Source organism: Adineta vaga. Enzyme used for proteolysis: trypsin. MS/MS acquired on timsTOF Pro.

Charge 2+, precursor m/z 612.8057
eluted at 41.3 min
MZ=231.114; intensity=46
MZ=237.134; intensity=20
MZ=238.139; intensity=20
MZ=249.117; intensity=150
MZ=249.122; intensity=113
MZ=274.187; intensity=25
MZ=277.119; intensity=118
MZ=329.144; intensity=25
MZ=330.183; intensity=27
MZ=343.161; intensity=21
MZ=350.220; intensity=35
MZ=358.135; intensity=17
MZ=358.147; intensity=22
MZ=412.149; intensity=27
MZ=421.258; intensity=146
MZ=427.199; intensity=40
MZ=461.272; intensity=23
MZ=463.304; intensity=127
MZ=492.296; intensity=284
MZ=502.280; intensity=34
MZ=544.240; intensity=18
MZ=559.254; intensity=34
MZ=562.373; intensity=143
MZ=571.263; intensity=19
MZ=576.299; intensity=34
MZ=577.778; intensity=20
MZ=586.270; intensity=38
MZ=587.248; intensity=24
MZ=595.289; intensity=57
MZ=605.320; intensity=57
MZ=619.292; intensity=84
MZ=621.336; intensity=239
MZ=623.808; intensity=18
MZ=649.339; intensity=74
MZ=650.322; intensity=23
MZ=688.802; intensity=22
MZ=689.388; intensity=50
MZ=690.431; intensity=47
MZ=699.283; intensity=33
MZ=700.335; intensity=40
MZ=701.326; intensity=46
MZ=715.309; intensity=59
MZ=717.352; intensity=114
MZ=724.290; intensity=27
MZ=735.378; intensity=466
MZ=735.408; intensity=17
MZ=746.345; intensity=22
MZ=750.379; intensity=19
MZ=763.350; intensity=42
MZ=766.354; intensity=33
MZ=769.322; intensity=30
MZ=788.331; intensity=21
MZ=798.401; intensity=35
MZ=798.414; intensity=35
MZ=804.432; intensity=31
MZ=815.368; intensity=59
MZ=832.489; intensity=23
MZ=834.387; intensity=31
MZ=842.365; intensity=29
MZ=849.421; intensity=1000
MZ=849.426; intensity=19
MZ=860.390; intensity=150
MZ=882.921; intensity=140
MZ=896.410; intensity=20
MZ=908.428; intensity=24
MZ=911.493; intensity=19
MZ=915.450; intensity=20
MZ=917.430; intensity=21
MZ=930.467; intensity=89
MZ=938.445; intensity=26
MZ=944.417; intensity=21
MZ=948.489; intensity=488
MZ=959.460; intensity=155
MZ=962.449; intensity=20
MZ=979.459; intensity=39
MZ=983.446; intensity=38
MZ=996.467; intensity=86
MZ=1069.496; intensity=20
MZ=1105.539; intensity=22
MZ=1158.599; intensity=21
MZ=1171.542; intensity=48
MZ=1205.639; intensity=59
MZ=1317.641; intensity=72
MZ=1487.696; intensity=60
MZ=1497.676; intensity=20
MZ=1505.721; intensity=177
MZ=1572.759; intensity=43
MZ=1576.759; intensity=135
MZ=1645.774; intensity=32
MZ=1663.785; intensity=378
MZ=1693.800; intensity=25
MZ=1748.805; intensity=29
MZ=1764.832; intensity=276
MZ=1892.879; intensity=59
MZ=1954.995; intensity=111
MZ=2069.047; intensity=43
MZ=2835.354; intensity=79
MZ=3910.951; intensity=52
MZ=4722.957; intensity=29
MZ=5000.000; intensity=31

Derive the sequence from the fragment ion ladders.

Precursor (2+) at m/z 612.8057: neutral mass 1223.597 Da.

Take water plus a proton (19.018) as the start and read the y series from the C-terminus:
y2 274.187: +255.169 = a gap that could be R + V
y3 421.258: +147.071 = F
y4 492.296: +71.038 = A
y5 621.336: +129.040 = E
y6 735.378: +114.042 = N
y7 849.421: +114.043 = N
y8 948.489: +99.068 = V
From the last y ion to the whole peptide (MH+): 276.12 = a gap that could be E + F

Sequence with mass gaps: [gap 276.12]VNNEAF[gap 255.169].

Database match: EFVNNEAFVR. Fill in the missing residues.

The gap of 276.12 is EF, calculated 276.111.
The gap of 255.169 is VR, calculated 255.170.
Total: 1223.593 Da calculated, 1223.597 Da from the precursor.

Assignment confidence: very strong
Explained peaks: {"y7": 849.421, "y8": 948.489, "y6": 735.378, "y4": 492.296, "y5": 621.336, "y3": 421.258, "b2": 277.119, "a2": 249.122, "b6-H2O": 715.309, "y2": 274.187, "b5-NH3": 587.248, "int. NNE": 358.135}